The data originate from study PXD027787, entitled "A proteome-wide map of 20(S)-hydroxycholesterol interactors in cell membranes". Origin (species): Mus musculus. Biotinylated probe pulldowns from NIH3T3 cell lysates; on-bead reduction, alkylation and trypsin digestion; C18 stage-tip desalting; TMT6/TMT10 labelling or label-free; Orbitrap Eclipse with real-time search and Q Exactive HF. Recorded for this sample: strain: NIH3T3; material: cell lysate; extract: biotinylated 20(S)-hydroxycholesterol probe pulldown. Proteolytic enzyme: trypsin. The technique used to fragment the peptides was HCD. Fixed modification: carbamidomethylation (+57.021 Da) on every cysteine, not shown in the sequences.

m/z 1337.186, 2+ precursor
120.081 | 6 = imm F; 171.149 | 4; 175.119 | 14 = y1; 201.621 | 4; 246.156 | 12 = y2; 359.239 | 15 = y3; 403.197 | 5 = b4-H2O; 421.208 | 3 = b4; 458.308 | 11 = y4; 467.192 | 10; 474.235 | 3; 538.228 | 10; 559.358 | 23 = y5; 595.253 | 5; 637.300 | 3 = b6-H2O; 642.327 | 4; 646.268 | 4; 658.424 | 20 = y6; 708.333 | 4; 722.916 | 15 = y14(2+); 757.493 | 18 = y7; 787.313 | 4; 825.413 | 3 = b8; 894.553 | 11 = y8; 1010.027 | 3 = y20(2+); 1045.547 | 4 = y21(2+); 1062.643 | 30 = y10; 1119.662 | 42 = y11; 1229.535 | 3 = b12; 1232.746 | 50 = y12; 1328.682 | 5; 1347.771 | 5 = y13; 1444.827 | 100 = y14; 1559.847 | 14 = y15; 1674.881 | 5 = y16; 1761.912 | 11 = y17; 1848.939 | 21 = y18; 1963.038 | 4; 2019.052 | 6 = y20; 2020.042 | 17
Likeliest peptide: VSFSYAGLSSDDPDLGPAHVVTVIAR
Estimated probability: 99%
Formula: C119H185N31O39; Calculated monoisotopic mass: 2672.3446 Da; Matched intensity: 85%; Cleavages seen: 20 of 25; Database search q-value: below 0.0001; From protein: Transmembrane protein 43 (Tmem43, Q9DBS1); Position in protein: 241-266